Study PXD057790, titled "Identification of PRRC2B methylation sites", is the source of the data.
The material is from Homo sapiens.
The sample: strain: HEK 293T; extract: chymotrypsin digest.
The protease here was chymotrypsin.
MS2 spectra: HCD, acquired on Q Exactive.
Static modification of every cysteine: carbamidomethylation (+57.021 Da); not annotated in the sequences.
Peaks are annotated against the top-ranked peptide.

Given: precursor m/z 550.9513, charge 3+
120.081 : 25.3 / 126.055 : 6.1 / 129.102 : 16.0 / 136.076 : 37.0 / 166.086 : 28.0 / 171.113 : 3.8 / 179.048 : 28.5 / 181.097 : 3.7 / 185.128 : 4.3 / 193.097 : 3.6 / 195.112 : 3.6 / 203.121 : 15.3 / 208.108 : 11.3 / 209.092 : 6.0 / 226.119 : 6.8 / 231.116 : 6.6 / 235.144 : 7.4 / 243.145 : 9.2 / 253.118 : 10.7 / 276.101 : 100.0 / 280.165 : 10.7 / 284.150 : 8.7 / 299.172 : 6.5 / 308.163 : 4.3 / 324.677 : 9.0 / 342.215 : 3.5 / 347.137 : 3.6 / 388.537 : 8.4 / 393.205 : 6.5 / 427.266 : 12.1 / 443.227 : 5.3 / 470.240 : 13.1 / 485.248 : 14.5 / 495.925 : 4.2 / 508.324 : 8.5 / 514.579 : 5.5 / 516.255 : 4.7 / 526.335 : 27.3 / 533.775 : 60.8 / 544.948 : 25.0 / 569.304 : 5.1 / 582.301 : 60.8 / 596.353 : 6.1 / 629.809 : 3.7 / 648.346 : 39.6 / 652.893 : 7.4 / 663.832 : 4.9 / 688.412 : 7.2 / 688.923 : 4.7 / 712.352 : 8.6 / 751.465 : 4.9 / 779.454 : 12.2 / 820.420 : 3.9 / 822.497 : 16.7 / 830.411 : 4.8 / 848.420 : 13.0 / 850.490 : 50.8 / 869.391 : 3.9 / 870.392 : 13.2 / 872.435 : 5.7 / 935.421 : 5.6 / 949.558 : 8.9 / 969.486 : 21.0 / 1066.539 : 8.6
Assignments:
y1 +F: 166.086
y5: 648.346
y5++: 324.677
y6++ +H: 393.205
y7 +S: 872.435
y8 +P: 969.486
y8++: 485.248
y9 +P: 1066.539
y9++: 533.775
y10++ +P: 582.301
y11++ +Y: 663.832
b2 +QP: 226.119
b2-H2O: 208.108
b2-NH3: 209.092
b3-NH3: 308.163
b4-H2O: 470.240
p-H2O+++: 544.948
int(PP): 195.112
int(PPPSH): 516.255
immonium F: 120.081
immonium Y: 136.076
Candidate: QPVYPPPSHPQRTF
ID confidence: 99%
Mods: none
Molecular formula: C77H111N21O20
Calculated monoisotopic mass: 1649.8314 Da
Mass error: +0.4 ppm
Bonds covered: 9 of 13
From protein: Protein PRRC2B (PRRC2B, Q5JSZ5)
Taxon: Homo sapiens
Order not fixed by the main ion series: Q1-P2, P10-T13